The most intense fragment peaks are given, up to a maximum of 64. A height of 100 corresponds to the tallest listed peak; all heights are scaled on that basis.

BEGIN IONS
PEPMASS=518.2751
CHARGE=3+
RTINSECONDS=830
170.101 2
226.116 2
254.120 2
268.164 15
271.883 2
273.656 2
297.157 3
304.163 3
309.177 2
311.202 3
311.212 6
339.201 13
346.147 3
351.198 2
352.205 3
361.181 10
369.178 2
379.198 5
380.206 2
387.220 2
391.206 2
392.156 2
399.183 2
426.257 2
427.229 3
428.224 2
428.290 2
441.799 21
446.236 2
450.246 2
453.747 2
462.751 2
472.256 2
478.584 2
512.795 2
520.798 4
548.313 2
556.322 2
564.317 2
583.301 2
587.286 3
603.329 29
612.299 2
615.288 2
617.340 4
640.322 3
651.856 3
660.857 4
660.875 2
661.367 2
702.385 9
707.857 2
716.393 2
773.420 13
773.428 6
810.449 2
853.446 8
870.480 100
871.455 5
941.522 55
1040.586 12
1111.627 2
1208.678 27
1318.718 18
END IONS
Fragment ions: int QPA = 297.157, y2 = 304.163, int PAVA = 339.201, y3 = 361.181, y7++ = 387.220, y8-NH3++ = 427.229, y9-NH3++ = 462.751, y4-NH3 = 472.256, y10++ = 520.798, y11++ = 556.322, y5 = 603.329, b6 = 612.299, y6 = 702.385, y7 = 773.428, y8-NH3 = 853.446, y8 = 870.480, y9 = 941.522, y10 = 1040.586, y11 = 1111.627, y12 = 1208.678, y13-H2O = 1318.718
Peptide candidates:
  SEQPAVAPAVNKGER, 0.99
Mods: none
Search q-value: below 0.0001
Protein match: Acetyltransferase component of pyruvate dehydrogenase complex (aceF, Q57D12)
Species: Brucella abortus
Neutral mass: 1551.803 Da

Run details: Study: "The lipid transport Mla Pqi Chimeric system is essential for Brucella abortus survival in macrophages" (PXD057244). The sample analysed here came from Brucella abortus. Conditions of this sample: material: cell lysate; extract: Strep-tag affinity pull-down of MpcA (MagStrep XT beads). The protease used was trypsin. Acquisition was done on timsTOF Pro.